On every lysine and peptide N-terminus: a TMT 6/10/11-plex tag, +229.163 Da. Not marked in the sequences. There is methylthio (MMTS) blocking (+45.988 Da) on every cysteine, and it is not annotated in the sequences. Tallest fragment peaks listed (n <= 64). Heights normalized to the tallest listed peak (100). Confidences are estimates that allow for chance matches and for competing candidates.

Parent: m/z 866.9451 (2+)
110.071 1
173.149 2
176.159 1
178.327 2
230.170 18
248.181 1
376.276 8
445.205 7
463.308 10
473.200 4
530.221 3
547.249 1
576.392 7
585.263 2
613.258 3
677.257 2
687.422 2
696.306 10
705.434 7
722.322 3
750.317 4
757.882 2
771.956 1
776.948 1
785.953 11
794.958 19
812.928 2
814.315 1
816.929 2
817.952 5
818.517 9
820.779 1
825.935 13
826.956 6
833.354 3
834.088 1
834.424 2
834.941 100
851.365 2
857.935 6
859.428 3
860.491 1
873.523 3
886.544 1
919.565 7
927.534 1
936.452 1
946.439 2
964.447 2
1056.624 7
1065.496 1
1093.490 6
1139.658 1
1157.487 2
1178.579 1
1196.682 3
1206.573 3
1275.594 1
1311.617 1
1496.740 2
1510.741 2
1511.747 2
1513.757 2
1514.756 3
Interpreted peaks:
- 110.071: imm H
- 230.170: tag ion
- 376.276: y1
- 445.205: a1
- 463.308: y2
- 473.200: b1
- 530.221: b2
- 576.392: y3
- 613.258: b3-CH4SO
- 677.257: b3
- 687.422: y4-H2O
- 705.434: y4
- 750.317: b4-CH4SO
- 814.315: b4
- 817.952: p-H3PO4²⁺
- 818.517: y5
- 834.941: p-CH4SO²⁺
- 851.365: b5-CH4SO
- 857.935: p-H2O²⁺
- 919.565: y6
- 964.447: b6-CH4SO
- 1056.624: y7
- 1093.490: b7-CH4SO
- 1139.658: y8-CH4SO
- 1157.487: b7
- 1196.682: y9-CH4SO
- 1206.573: b8-CH4SO
Sequence: Y(ph)GM(ox)HTLEISK (confident, 99%)
PTMs: phosphorylation on Y1 and oxidation on M3 | Molecular formula: C68[13C]8H124N15[15N]2O24PS | Precursor mass error: +4.8 ppm | Share of listed intensity explained: 67% | Residues the ladder does not order: none

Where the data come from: The biological source of the sample is Mus musculus. Sample conditions: strain: C57BL/6J; material: quadriceps muscle; extract: TiO2 phosphopeptide enrichment (acetyl-lysine flow-through); sex: male; mixed groups: young, aged, aged + Corylin, pooled reference. The proteins underwent trypsin digestion. For these measurements the instrument was Orbitrap Fusion Lumos.